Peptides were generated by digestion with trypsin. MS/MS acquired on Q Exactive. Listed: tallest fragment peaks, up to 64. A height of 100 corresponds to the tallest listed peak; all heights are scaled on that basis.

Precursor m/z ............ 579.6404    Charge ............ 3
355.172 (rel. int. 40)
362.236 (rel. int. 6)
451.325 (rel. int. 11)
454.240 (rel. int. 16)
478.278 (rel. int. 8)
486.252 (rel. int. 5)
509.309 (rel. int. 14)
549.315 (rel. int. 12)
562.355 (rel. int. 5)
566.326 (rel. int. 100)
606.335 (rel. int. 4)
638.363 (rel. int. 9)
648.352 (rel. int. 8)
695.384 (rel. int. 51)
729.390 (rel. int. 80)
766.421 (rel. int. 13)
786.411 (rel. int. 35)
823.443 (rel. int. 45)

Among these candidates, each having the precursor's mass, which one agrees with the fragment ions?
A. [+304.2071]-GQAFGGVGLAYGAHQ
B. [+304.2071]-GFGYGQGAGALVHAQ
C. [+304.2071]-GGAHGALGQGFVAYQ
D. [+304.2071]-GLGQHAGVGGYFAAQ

[+304.2071]-GFGYGQGAGALVHAQ, candidate B.

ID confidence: confident
Annotation: 355.172: y3, 362.236: b1, 454.240: y4, 509.309: b2, 566.326: b3, 638.363: y6, 695.384: y7, 729.390: b4, 766.421: y8, 786.411: b5, 823.443: y9